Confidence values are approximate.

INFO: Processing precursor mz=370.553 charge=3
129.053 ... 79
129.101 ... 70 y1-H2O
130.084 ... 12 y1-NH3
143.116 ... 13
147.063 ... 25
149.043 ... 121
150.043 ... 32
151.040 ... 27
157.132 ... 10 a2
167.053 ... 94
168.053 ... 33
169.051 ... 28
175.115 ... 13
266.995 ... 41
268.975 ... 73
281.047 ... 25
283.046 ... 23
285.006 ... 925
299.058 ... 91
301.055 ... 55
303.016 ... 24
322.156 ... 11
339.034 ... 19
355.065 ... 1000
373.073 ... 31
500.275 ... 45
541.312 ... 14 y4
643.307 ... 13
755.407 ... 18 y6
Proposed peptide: LAAVDVTHRK - 0.60
Observed mass: 1108.637 Da

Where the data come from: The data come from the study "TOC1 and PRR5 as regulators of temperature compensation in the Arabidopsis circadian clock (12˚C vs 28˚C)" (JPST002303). Species: Arabidopsis thaliana. Proteolytic enzyme: trypsin. Mass spectrometer Orbitrap Exploris 480, fragmentation HCD.